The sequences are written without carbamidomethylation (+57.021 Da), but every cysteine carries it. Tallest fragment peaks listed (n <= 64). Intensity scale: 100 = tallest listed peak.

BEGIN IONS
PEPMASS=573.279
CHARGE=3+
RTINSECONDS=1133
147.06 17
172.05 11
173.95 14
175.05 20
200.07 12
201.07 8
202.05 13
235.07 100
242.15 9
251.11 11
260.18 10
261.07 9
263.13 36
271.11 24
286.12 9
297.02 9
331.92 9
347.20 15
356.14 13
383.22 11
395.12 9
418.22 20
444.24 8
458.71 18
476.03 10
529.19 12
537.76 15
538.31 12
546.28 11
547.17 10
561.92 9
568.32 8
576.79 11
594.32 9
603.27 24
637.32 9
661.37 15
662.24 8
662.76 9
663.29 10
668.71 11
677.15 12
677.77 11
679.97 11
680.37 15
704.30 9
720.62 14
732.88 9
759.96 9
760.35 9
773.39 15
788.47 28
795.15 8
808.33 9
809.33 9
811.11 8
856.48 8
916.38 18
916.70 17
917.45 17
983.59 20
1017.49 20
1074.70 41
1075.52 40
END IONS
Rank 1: NSYEREMFDKASLK
Chance of being right: 99%
Chemical formula: C74H116N20O25S
Monoisotopic mass: 1716.8141 Da
Bond coverage: 7 of 13
Neutral mass: 1716.815 Da
Peak assignments:
y4	418.22
y1	147.06
y6	661.37
y3	347.20
b2	202.05
b8++	529.19
y5	546.28
y2	260.18
y2-H2O	242.15
y6 iso1	662.24

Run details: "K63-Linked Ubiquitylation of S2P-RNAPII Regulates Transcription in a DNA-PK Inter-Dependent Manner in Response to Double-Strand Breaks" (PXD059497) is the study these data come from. Sample species: Homo sapiens. Sample conditions: strain: U2OS; material: cell lysate immunoprecipitate; treatment: neocarzinostatin; time: 2 h; antibody: S2P-RNAPII; extract: immunoprecipitation, on-bead digestion. Enzymatic digestion was performed using trypsin. Precursors were fragmented using HCD; instrument: Orbitrap Fusion Lumos. Fragment m/z values are accurate only to about 0.5.